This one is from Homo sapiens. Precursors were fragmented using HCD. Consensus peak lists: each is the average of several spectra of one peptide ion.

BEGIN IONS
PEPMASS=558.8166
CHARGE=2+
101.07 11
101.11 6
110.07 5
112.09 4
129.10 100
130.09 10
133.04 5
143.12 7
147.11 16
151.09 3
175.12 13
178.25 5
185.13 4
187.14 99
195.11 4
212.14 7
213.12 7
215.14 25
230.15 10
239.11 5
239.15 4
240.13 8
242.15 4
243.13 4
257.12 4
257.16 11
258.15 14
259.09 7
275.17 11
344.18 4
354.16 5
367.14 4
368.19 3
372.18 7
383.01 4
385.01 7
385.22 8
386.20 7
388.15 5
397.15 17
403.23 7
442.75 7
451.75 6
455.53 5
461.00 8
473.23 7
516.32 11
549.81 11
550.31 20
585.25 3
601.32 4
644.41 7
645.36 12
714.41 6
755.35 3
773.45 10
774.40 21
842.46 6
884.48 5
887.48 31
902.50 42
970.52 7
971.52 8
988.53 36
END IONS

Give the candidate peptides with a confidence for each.
KTIEELQQK, probability 0.99

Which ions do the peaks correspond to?
y1 = 147.11; y2 = 275.17; y3 = 403.23; y4 = 516.32; y5 = 645.36; y6 = 774.40; y7 = 887.48; y8 = 988.53; b2 = 230.15; b5 = 601.32; b6 = 714.41; b7 = 842.46; b8 = 970.52; y1-H2O = 129.10; y1-NH3 = 130.09; y2-H2O = 257.16; y2-NH3 = 258.15; y3-H2O = 385.22; y3-NH3 = 386.20; b2-H2O = 212.14; b2-NH3 = 213.12; a1 = 101.11; precursor-H2O++ = 549.81; precursor-NH3++ = 550.31; int(TIE) = 344.18; int(IEE-H2O) = 354.16; int(IEE) = 372.18; int(TIEE) = 473.23; imm Q = 101.07; b8 isotope = 971.52

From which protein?
Keratin, type I cuticular Ha1 (KRT31, Q15323), residues 108 to 116; it is shared, with other genes numbering 3.

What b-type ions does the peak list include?
b2, b5, b6, b7 and b8.